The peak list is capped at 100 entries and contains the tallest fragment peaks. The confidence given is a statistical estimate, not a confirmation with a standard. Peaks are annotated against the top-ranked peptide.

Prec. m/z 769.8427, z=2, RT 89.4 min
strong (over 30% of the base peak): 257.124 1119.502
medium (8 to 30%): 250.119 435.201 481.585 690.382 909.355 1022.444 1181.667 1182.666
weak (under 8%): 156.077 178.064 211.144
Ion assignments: {"y(3) +MER": 435.201, "y(7)": 909.355, "y(8) +L": 1022.444, "y(9) +P": 1119.502, "b(3) +AAN": 257.124, "internal PL": 211.144}
Proposed sequence: AANYPLTEEDMER
Confidence in the match: 0.90
Modified residues: none; Calculated mass: 1537.6719 Da; Precursor error: -0.7 ppm; Explained intensity: 72%; Bond coverage: 5 of 12; Precursor neutral mass: 1537.671 Da

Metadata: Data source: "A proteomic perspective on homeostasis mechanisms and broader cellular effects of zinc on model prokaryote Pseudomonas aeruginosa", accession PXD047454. organism=Pseudomonas aeruginosa PAO1. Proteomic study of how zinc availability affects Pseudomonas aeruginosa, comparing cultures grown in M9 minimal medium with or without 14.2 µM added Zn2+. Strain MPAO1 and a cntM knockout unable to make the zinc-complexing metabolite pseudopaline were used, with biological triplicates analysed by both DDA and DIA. Digest: trypsin. Run on Q Exactive.